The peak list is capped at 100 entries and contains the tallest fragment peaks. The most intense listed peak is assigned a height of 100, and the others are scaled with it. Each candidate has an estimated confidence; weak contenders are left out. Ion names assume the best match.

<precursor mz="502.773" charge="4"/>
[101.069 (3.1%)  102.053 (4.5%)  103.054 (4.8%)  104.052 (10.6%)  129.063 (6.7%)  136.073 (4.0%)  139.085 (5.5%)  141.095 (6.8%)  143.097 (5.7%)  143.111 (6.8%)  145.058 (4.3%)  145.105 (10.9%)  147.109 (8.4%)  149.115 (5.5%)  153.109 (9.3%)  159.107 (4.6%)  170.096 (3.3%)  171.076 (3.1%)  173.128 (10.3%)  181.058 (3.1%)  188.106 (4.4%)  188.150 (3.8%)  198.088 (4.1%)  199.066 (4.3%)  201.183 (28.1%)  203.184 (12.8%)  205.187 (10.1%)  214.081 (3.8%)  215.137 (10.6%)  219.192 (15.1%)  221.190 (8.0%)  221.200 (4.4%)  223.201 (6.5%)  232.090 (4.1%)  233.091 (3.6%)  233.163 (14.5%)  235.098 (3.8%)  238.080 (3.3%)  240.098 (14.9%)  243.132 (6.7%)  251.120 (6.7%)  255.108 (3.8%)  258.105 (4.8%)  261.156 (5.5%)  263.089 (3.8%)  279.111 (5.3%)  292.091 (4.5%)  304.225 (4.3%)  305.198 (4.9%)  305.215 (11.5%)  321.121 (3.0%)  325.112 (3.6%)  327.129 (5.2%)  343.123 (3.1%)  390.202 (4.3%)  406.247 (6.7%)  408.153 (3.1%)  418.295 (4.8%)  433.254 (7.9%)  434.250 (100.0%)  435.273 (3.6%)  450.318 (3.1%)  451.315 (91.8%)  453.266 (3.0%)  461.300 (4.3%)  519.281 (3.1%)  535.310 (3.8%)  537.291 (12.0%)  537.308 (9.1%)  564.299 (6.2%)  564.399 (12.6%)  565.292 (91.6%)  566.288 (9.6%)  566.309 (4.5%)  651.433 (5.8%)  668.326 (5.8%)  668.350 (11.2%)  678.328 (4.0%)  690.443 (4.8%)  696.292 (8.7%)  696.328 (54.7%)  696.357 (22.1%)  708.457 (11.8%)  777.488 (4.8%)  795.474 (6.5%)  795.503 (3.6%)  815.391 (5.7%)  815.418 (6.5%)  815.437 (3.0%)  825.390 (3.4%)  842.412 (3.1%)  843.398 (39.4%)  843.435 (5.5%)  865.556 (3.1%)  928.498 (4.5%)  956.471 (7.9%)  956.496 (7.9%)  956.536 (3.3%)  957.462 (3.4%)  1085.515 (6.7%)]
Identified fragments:
  451.315 y1 +K(itraq8)
  564.399 y2 +L
  651.433 y3 +S
  708.457 y4 +G
  795.474 y5 +S
  434.250 b1 +(itraq8)-E
  565.292 b2 +M
  696.328 b3 +M
  843.398 b4 +F
  956.496 b5 +L
  1085.515 b6 +E
  690.443 y4-H2O
  777.488 y5-H2O
  453.266 y6-H2O 2+
  678.328 b3-H2O
  825.390 b4-H2O
  537.308 a2
  668.350 a3
  145.058 int. SG
  214.081 int. SGS-H2O
  215.137 int. LE-CO
  232.090 int. SGS
  233.163 int. FL-CO
  240.098 int. EQ-H2O
  243.132 int. LE
  258.105 int. EQ
  261.156 int. FL
  390.202 int. FLE
  101.069 imm(Q)
  102.053 imm(E)
  104.052 imm(M)
First choice: (itraq8)-EMMFLEQSGSLK(itraq8) 99%
Modified residues: an iTRAQ 8-plex tag on the N-terminus and an iTRAQ 8-plex tag on K12 | Theoretical neutral mass: 2007.0630 Da | Bonds covered: 11 of 11

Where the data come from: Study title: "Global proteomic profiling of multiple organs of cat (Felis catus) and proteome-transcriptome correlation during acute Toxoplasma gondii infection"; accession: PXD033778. The sample material stems from Felis catus. Sample conditions: time: 7 days post-infection. Digestion was done with trypsin. Acquisition was done on TripleTOF 5600.